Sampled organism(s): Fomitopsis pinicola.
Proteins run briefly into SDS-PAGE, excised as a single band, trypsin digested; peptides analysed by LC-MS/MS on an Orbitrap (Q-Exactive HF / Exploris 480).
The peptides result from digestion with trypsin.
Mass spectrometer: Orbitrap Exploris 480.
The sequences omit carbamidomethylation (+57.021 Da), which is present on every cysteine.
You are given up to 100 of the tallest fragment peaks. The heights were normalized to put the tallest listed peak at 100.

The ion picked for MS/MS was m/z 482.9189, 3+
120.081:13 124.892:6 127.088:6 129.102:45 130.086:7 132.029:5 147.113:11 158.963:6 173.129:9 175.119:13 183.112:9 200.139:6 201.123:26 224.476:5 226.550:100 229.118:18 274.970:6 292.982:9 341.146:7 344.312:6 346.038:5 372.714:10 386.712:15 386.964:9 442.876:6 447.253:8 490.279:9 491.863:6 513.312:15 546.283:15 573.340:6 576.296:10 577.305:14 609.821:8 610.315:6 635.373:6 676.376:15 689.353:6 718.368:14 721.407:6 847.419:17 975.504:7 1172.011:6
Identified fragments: 129.102 (y_1-H2O), 130.086 (y_1-NH3), 147.113 (y_1), 200.139 (y_2-H2O), 201.123 (a_2), 229.118 (b_2), 447.253 (y_5), 576.296 (y_6), 609.821 (y_13++), 718.368 (y_8), 847.419 (y_9), 975.504 (y_10)
Putative IDs:
* LDATAKEAAEGATAK (secure, 99%)
PTMs: none; Calculated mass: 1445.7362 Da; Precursor error: -0.9 ppm; Source protein: 60S ribosomal protein L8 (FOMPIDRAFT_1127094, S8DYJ1); Protein positions: 148-162; Observed mass: 1445.735 Da